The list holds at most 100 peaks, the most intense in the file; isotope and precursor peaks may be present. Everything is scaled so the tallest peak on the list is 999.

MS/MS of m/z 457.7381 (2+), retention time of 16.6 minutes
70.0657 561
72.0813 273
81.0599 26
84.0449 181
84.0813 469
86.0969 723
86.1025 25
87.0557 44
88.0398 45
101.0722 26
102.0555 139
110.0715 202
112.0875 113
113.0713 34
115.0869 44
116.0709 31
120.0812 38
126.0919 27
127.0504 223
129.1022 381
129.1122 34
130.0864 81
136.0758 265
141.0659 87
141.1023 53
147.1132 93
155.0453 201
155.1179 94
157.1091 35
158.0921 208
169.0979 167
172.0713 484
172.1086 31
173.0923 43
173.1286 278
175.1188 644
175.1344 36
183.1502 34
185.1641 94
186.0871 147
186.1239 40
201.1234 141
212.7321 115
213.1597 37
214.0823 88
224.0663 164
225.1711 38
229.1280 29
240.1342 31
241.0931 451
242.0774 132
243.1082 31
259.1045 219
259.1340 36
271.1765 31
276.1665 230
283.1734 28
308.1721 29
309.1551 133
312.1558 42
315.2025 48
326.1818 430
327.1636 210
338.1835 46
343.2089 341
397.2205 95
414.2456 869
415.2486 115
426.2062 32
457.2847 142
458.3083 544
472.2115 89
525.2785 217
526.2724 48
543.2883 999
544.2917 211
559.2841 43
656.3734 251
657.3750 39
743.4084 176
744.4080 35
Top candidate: GNSLEAPAR 99%
Molecular formula: C37H63N13O14
Calculated monoisotopic mass: 913.4617 Da
Error: -0.1 ppm
Matched intensity: 63%
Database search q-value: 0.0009
Protein match: 4-diphosphocytidyl-2-C-methyl-D-erythritol kinase (ispE, A0A1I7NQE9)
Measured neutral mass: 913.462 Da
Order not shown by the fragments: G1-N2, P7-A8
Assignments:
- 175.1188: y1
- 343.2089: y3
- 414.2456: y4
- 543.2883: y5
- 656.3734: y6
- 743.4084: y7
- 172.0713: b2
- 259.1045: b3
- 157.1091: y1-H2O
- 158.0921: y1-NH3
- 229.1280: y2-NH3
- 326.1818: y3-NH3
- 397.2205: y4-NH3
- 525.2785: y5-H2O
- 155.0453: b2-NH3
- 241.0931: b3-H2O
- 242.0774: b3-NH3
- 141.1023: internal-AP-CO
- 169.0979: internal-AP
- 173.1286: internal-SL-CO
- 201.1234: internal-SL
- 240.1342: internal-APA
- 70.0657: immonium P
- 84.0449: immonium E-H2O
- 86.0969: immonium L/I
- 87.0557: immonium N
- 102.0555: immonium E
- 112.0875: immonium R-NH3
- 129.1122: immonium R
- 415.2486: y4 iso1
- 544.2917: y5 iso1
- 657.3750: y6 iso1
- 744.4080: y7 iso1

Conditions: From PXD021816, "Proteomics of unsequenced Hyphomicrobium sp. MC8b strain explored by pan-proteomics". Species of origin: Hyphomicrobium sp. MC8b. Experimental condition: strain: MC8b; material: cells; medium: mineral minimal medium; time: exponential phase; genome: PRJEB40967. Peptides were generated by digestion with trypsin. Instrument | Q Exactive HF.